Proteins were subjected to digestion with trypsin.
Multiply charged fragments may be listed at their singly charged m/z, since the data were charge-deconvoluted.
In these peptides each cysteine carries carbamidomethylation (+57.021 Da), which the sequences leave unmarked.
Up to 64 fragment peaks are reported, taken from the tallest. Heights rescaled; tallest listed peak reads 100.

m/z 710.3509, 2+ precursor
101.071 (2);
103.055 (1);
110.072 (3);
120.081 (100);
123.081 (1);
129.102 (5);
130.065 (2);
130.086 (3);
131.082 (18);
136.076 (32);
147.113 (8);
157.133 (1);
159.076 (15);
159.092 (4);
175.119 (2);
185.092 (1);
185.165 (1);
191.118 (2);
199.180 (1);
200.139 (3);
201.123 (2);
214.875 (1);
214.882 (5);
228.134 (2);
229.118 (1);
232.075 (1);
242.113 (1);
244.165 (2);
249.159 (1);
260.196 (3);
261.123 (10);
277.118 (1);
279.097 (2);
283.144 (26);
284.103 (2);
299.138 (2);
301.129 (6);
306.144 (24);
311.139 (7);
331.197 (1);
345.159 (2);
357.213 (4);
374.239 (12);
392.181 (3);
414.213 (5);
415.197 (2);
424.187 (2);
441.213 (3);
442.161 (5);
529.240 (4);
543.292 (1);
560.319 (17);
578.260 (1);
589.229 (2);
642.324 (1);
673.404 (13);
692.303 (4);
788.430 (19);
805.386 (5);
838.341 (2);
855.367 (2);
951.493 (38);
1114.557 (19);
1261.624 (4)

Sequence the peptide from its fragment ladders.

Charge 2+ and m/z 710.3509 put the neutral mass of the precursor at 1418.687 Da.

In the y series, reading runs from the C-terminus and begins at water plus a proton (19.018):
y1 147.113: +128.095 = K
y2 260.196: +113.083 = L/I
y3 374.239: +114.043 = N
y4 560.319: +186.080 = W
y5 673.404: +113.085 = L/I
y6 788.430: +115.026 = D
y7 951.493: +163.063 = Y
y8 1114.557: +163.064 = Y
y9 1261.624: +147.067 = F
MH+ - last y ion: 158.07 = maybe A + S, or G + T; order not shown

b ions, from the N-terminus, starting at a proton (1.007):
b2 159.076: +158.069 = maybe A + S, or G + T; order not shown
b3 306.144: +147.068 = F

These steps get as far as [gap 158.069]FYYDLWNLK, leaving the gaps open. Mass does not tell L from I, so L stands for either.

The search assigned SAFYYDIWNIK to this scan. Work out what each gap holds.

SA accounts for the 158.069 gap (calc. 158.069).
The whole peptide comes to 1418.687 Da, against 1418.687 measured.

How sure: 99%
Ion assignments:
- imm F, 120.08
- y_1-H2O, 129.10
- y_1-NH3, 130.09
- a_2, 131.08
- imm Y, 136.08
- y_1, 147.11
- b_2, 159.08
- imm W, 159.09
- int NI-CO, 200.14
- int DI-CO, 201.12
- int NI, 228.13
- int DI, 229.12
- y_2, 260.20
- int YD, 279.10
- int FY-CO, 283.14
- int WN, 301.13
- b_3, 306.14
- int FY, 311.14
- y_3-NH3, 357.21
- y_3, 374.24
- int YDI, 392.18
- int IWN, 414.21
- int DIW, 415.20
- int YYD, 442.16
- int DIWN, 529.24
- y_4-NH3, 543.29
- y_4, 560.32
- int YDIW, 578.26
- int FYYD, 589.23
- y_5, 673.40
- y_6, 788.43
- y_7, 951.49
- y_8, 1114.56
- y_9, 1261.62